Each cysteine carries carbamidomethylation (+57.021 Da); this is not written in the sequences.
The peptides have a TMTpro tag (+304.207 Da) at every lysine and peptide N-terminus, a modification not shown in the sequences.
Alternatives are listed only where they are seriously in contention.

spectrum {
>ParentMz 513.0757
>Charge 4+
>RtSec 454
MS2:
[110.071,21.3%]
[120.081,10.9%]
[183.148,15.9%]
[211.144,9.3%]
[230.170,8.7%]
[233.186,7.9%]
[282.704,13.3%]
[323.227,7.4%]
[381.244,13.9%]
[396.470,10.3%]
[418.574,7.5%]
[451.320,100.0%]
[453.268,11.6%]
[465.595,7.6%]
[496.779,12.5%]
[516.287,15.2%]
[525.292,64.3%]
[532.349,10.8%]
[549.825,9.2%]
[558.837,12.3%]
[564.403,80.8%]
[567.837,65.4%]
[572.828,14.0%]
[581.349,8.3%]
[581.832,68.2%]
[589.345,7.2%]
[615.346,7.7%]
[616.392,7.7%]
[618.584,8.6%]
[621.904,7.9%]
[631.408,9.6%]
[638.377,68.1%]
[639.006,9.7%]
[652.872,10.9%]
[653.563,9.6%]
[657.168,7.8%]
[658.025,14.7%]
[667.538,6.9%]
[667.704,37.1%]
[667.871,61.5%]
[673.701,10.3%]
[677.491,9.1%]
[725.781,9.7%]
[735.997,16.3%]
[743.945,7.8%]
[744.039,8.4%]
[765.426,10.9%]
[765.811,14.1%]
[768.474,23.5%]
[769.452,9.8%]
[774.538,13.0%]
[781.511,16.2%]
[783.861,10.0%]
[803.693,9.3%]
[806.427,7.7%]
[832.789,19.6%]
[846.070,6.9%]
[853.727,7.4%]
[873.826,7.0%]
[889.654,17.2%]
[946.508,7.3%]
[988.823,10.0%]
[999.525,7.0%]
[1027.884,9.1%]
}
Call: GLGVHHSGILPILK (99%)
Chemical formula: C83[13C]14H163N21[15N]4O22; Theoretical neutral mass: 2048.2756 Da; Explained intensity: 49%; Cleavages seen: 11 of 13; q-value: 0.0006; Precursor neutral mass: 2048.274 Da; Order not fixed by the main ion series: G1-G3
Matched peaks: 451.32 [y1], 564.40 [y2], 282.70 [y2 2+], 677.49 [y3], 774.54 [y4], 532.35 [b3], 631.41 [b4], 768.47 [b5], 453.27 [b6 2+], 496.78 [b7 2+], 525.29 [b8 2+], 581.83 [b9 2+], 638.38 [b10 2+], 516.29 [b8-H2O 2+], 572.83 [b9-H2O 2+], 183.15 [int(LP-CO)], 211.14 [int(LP)], 110.07 [imm. H]

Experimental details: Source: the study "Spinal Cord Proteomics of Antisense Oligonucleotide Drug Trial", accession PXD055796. The sample was sourced from Homo sapiens. Experimental condition: run type: fraction series; material: spinal cord tissue; extract: high-pH reversed-phase peptide fraction; fraction: 43. Digested with trypsin. Peptides were fragmented with HCD and the spectra were recorded on Orbitrap Astral.